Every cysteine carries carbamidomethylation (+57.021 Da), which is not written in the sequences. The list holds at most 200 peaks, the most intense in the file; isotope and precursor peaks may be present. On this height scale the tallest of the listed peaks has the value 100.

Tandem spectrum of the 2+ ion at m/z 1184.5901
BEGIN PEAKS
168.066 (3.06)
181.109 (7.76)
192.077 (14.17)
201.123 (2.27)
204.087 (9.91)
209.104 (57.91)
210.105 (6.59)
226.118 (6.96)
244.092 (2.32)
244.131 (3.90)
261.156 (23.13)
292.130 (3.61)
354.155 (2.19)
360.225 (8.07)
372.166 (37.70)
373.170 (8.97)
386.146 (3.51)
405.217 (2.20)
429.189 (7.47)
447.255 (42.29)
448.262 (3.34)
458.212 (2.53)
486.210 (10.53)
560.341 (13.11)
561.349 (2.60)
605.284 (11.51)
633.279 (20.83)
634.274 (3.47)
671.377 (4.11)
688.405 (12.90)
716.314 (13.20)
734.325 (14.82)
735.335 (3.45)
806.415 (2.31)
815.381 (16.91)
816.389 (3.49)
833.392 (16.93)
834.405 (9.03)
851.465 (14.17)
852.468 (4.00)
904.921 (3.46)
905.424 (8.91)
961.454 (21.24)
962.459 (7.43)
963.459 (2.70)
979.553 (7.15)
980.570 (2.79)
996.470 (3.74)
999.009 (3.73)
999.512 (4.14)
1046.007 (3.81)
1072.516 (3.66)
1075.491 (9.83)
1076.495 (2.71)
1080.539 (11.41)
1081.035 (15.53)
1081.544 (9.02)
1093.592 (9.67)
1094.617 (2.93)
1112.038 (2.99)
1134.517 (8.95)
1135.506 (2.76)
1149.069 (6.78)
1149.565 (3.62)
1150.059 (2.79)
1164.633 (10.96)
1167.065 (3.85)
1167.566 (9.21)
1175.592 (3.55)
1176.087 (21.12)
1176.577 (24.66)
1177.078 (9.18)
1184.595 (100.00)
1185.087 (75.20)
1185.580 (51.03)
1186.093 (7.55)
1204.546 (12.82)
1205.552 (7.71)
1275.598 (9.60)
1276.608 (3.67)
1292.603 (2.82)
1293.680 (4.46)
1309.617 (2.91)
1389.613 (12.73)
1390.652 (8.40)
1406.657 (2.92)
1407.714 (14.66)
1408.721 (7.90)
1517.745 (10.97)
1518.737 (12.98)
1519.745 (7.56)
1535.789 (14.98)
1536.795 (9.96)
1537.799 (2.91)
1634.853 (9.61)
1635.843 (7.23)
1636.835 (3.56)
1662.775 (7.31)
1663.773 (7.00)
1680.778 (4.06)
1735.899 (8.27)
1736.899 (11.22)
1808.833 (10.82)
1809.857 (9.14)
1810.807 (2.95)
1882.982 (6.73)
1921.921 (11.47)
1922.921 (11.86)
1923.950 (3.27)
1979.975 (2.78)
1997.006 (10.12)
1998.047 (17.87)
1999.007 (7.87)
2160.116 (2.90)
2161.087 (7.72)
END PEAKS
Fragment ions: a_2 (181.11), int TV (201.12), b_2 (209.10), b_2 M+1 (210.11), int NE (244.09), y_2-NH3 (244.13), y_2 (261.16), int YQ (292.13), b_3-H2O (354.16), y_3 (360.23), b_3 (372.17), b_3 M+1 (373.17), int YQI (405.22), b_4 (429.19), y_4 (447.26), y_4 M+1 (448.26), a_5 (458.21), b_5 (486.21), y_5 (560.34), y_5 M+1 (561.35), a_6 (605.28), b_6 (633.28), y_6-NH3 (671.38), y_6 (688.41), b_7-H2O (716.31), b_7 (734.33), b_7 M+1 (735.34), b_8-H2O (815.38), b_8-H2O M+1 (816.39), b_8 (833.39), y_7 (851.47), y_7 M+1 (852.47), b_16²⁺ (904.92), b_9 (961.45), b_9 M+1 (962.46), b_9 M+2 (963.46), y_8 (979.55), b_18-NH3²⁺ (996.47), y_18²⁺ (999.01), y_18²⁺ M+1 (999.51), b_19-NH3²⁺ (1046.01), b_10 (1075.49), b_10 M+1 (1076.50), y_19²⁺ (1080.54), y_19²⁺ M+1 (1081.04), y_19²⁺ M+2 (1081.54), y_9 (1093.59), y_20²⁺ (1149.07), y_20²⁺ M+1 (1149.57), y_20²⁺ M+2 (1150.06), y_10 (1164.63), p-H2O²⁺ (1175.59), p-NH3²⁺ (1176.09), p²⁺ (1184.60), p²⁺ M+1 (1185.09), p²⁺ M+2 (1185.58), b_11 (1204.55), b_11 M+1 (1205.55), y_11 (1293.68), b_13 (1389.61), y_12 (1407.71), y_12 M+1 (1408.72), y_13 (1535.79), y_13 M+1 (1536.80), y_13 M+2 (1537.80), y_14 (1634.85), y_14 M+1 (1635.84), y_14 M+2 (1636.84), b_15-H2O (1662.78), b_15-H2O M+1 (1663.77), b_15 (1680.78), y_15 (1735.90), y_15 M+1 (1736.90), b_16 (1808.83), y_16 (1882.98), b_17 (1921.92), b_17 M+1 (1922.92), y_18-NH3 (1979.98), y_18 (1997.01)
Best match: AHYGGFTVQNEANKYQISVNK (0.99)
Formula: C105H158N30O33
Theoretical neutral mass: 2367.1608 Da
Backbone bonds with an ion: 19 of 20
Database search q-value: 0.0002
Protein: Fibrinogen beta chain (FGB, P02675)
Taxon: Homo sapiens
Precursor neutral mass: 2367.166 Da

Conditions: Species of origin: Homo sapiens. Cleavage enzyme: trypsin. Mass spectrometer Q Exactive HF, fragmentation HCD.